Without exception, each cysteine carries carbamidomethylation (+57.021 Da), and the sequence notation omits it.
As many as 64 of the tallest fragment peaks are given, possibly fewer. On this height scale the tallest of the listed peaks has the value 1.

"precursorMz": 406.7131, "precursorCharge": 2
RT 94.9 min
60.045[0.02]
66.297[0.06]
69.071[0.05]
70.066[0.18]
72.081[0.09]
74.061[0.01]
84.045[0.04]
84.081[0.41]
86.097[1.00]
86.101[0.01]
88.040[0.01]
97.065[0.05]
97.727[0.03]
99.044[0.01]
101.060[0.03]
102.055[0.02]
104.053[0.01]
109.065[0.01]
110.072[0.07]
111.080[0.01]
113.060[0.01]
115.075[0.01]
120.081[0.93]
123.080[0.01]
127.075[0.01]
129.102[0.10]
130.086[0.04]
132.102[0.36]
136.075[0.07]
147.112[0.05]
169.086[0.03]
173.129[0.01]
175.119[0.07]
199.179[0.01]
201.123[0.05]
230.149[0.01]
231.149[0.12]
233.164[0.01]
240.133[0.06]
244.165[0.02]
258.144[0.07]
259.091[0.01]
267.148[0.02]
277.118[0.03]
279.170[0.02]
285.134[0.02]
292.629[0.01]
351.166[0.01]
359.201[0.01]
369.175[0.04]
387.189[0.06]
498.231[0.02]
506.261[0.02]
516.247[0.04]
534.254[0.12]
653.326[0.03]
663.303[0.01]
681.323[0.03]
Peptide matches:
1. SLEGFFI (75%)
Precursor neutral mass: 811.412 Da
Matched peaks: 60.045 -> a1, 84.045 -> Imm-E-H2O, 86.097 -> Imm-L/I, 102.055 -> Imm-E, 120.081 -> Imm-F, 132.102 -> y1, 173.129 -> a2, 201.123 -> b2, 279.170 -> y2, 369.175 -> b4-H2O, 387.189 -> b4, 506.261 -> a5, 516.247 -> b5-H2O, 534.254 -> b5, 653.326 -> a6, 681.323 -> b6

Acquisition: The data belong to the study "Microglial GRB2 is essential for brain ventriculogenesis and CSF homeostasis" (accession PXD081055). The sample is from Mus musculus. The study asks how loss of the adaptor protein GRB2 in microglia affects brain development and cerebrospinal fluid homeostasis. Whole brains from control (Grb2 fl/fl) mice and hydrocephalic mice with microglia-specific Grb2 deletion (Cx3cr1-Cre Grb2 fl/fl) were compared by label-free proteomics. Recorded for this sample: material: whole brain; genotype: microglia-specific Grb2 knockout (Cx3cr1-Cre Grb2 fl/fl); health: hydrocephalus. Digestion protease: trypsin. Spectra were recorded on Q Exactive Plus using HCD fragmentation.